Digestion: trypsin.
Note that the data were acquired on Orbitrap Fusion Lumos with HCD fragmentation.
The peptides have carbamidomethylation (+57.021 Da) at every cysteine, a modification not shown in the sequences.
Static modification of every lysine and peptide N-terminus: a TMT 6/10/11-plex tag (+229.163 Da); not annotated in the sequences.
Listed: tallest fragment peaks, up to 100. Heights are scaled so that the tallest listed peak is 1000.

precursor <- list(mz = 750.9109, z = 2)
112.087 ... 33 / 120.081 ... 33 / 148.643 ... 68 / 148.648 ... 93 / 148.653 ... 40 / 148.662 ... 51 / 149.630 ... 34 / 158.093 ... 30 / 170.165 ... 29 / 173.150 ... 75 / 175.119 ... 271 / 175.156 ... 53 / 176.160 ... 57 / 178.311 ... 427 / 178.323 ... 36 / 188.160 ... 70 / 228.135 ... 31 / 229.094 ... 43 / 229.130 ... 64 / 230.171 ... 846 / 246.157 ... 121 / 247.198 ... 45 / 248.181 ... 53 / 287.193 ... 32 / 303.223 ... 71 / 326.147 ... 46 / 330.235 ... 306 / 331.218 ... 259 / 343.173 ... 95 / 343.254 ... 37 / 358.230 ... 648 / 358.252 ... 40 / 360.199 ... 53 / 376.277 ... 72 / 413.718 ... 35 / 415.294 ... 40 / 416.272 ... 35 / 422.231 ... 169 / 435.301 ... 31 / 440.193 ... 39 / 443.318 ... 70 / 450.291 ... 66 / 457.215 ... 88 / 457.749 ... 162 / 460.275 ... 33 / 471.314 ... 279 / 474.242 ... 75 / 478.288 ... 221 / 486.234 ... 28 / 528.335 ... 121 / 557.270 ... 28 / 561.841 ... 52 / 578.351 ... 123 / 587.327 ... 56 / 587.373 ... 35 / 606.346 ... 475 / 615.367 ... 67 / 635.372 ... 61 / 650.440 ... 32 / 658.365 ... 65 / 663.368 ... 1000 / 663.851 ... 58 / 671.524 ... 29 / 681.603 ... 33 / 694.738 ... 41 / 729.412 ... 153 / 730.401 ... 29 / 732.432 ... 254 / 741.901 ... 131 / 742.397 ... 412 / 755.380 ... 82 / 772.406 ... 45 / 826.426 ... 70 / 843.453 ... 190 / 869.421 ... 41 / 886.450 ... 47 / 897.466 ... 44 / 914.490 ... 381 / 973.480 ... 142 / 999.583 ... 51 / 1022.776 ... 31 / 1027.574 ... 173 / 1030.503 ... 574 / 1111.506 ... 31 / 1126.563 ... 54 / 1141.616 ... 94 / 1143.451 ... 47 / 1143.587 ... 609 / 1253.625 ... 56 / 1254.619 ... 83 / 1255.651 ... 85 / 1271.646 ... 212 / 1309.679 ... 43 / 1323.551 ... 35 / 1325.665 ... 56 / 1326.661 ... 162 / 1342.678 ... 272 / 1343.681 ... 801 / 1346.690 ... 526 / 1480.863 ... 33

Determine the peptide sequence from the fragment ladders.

With m/z 750.9109 and charge 2+, the precursor has a neutral mass of 1499.807 Da.

y ions, from the C-terminus, starting at water plus a proton (19.018):
y1 175.119: +156.101 = R
y2 246.157: +71.038 = A
y3 360.199: +114.042 = N
y4 474.242: +114.043 = N
y5 587.327: +113.085 = L/I
y6 658.365: +71.038 = A
y7 772.406: +114.041 = N
y8 886.450: +114.044 = N
y9 973.480: +87.030 = S
y10 1030.503: +57.023 = G
y11 1143.587: +113.084 = L/I
Last y ion to MH+: 357.23 = Q with the terminal +229.16

b series from the N-terminal end, starting value H+ (1.007):
b1 358.230: +357.223 = Q with the terminal +229.16
b2 471.314: +113.084 = L/I
b3 528.335: +57.021 = G
b4 615.367: +87.032 = S
b5 729.412: +114.045 = N
b6 843.453: +114.041 = N
b7 914.490: +71.037 = A
b8 1027.574: +113.084 = L/I
b9 1141.616: +114.042 = N
b10 1255.651: +114.035 = N
What remains between the final b ion and the whole peptide (MH+, less water)? 227.15 = possibly A + R

The matched sequence, QLGSNNALNNAR, has a theoretical mass of 1499.801 Da. These steps cannot tell L from I.

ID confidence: 99%
Fragment assignments:
* 112.087 = immonium R-NH3
* 158.093 = y1-NH3
* 175.119 = y1
* 228.135 = int. LN
* 229.094 = int. NN
* 229.130 = y2-NH3
* 230.171 = intact tag
* 246.157 = y2
* 330.235 = a1
* 343.173 = y3-NH3
* 358.230 = b1
* 360.199 = y3
* 443.318 = a2
* 457.215 = y4-NH3
* 471.314 = b2
* 474.242 = y4
* 528.335 = b3
* 587.327 = y5
* 587.373 = a4
* 615.367 = b4
* 658.365 = y6
* 729.412 = b5
* 741.901 = p-H2O 2+
* 742.397 = p-NH3 2+
* 755.380 = y7-NH3
* 772.406 = y7
* 826.426 = b6-NH3
* 843.453 = b6
* 869.421 = y8-NH3
* 886.450 = y8
* 897.466 = b7-NH3
* 914.490 = b7
* 973.480 = y9
* 999.583 = a8
* 1027.574 = b8
* 1030.503 = y10
* 1126.563 = y11-NH3
* 1141.616 = b9
* 1143.587 = y11
* 1255.651 = b10
* 1309.679 = b11-NH3